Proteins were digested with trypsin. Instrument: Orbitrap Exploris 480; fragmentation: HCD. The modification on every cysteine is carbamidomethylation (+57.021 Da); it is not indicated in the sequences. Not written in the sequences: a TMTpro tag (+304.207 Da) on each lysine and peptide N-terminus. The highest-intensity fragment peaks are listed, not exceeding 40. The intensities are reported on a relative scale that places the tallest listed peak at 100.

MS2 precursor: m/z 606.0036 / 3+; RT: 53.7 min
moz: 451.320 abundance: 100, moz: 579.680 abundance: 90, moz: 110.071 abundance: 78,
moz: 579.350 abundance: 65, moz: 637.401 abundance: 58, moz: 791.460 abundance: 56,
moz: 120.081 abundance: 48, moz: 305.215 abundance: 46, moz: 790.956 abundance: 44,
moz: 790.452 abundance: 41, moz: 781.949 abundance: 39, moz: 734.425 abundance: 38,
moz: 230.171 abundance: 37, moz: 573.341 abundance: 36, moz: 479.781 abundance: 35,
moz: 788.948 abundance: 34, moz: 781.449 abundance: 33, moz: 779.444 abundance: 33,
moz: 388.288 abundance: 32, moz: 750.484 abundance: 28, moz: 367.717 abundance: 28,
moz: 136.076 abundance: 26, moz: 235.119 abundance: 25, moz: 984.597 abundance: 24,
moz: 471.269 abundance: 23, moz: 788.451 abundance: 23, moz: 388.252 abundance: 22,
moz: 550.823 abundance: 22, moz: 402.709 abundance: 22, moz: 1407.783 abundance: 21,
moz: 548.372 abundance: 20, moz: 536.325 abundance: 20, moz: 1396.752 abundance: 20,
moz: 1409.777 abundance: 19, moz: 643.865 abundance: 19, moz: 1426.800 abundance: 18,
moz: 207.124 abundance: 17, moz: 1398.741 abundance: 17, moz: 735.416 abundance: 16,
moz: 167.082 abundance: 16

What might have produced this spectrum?
GFRS(ph)PHLWK
Match confidence: 0.99

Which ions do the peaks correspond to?
- 451.320: y1 +K
- 637.401: y2 +W
- 750.484: y3 +L
- 984.597: y5 +PH
- 734.425: b4-H3PO4
- 367.717: b4-H3PO4²⁺
- 573.341: prec-H3PO4³⁺
- 110.071: immonium H
- 120.081: immonium F
- 305.215: tag ion

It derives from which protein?
Tyrosine-protein kinase ABL1 (ABL1, P00519), residues 680 to 688.

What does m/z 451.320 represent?
m/z 451.320: y1, the last residue (K), charge 1+.